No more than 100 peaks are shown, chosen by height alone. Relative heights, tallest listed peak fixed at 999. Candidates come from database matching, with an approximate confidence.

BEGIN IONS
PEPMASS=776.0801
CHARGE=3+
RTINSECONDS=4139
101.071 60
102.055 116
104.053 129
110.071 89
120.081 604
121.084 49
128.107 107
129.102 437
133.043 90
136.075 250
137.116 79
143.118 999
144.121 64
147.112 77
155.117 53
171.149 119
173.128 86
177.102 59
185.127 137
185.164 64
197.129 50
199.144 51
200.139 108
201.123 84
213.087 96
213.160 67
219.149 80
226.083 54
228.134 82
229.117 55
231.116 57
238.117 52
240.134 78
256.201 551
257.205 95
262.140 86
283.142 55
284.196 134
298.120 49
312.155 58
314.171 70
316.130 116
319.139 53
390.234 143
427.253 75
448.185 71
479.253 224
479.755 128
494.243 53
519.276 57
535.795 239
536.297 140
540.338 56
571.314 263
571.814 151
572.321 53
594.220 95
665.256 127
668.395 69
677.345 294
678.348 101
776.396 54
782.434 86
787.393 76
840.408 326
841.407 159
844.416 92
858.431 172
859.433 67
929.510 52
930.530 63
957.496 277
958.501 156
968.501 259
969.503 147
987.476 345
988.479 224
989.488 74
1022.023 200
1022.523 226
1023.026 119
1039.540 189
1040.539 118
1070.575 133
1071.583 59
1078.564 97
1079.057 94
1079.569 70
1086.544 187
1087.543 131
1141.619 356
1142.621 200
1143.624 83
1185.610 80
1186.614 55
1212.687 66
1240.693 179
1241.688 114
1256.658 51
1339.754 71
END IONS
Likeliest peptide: [+57.0215]-IISSDRDLLAVVFYGTEKDK
Certainty: 0.80
Competing matches: other, 0.20
Assignments: 102.06 -> Imm-E, 120.08 -> Imm-F, 121.08 -> Imm-F isotope, 129.10 -> y1-H2O, 136.08 -> Imm-Y, 143.12 -> a1, 144.12 -> a1 isotope, 147.11 -> y1, 171.15 -> int(VV-CO), 173.13 -> int(IS-CO), 185.13 -> int(LA), 199.14 -> int(VV), 201.12 -> int(IS), 229.12 -> int(DL), 256.20 -> a2, 257.21 -> a2 isotope, 262.14 -> y2, 284.20 -> b2, 390.23 -> y3, 479.25 -> b8^2, 479.76 -> b8^2 isotope, 494.24 -> y8^2, 519.28 -> y4, 535.80 -> b9^2, 536.30 -> b9^2 isotope, 571.31 -> b10^2, 571.81 -> b10^2 isotope, 572.32 -> b10^2 2nd isotope, 677.35 -> y6, 678.35 -> y6 isotope, 840.41 -> y7, 841.41 -> y7 isotope, 844.42 -> b7, 957.50 -> b8, 958.50 -> b8 isotope, 987.48 -> y8, 988.48 -> y8 isotope, 989.49 -> y8 2nd isotope, 1022.02 -> y18^2, 1022.52 -> y18^2 isotope, 1023.03 -> y18^2 2nd isotope, 1070.58 -> b9, 1071.58 -> b9 isotope, 1078.56 -> y19^2, 1079.06 -> y19^2 isotope, 1079.57 -> y19^2 2nd isotope, 1086.54 -> y9, 1087.54 -> y9 isotope, 1141.62 -> b10, 1142.62 -> b10 isotope, 1143.62 -> b10 2nd isotope, 1185.61 -> y10, 1186.61 -> y10 isotope, 1212.69 -> a11, 1240.69 -> b11, 1241.69 -> b11 isotope, 1256.66 -> y11, 1339.75 -> b12

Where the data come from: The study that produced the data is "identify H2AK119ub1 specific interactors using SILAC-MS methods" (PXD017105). Organism(s): Homo sapiens. Sample details: strain: HEK293T; material: nuclear extract pull-down; extract: mononucleosome pull-down, in-gel digest; bait: H2AK119ub1 mononucleosome and unmodified H2A mononucleosome mixed. The digesting enzyme was trypsin. Recorded with HCD fragmentation (instrument: Q Exactive).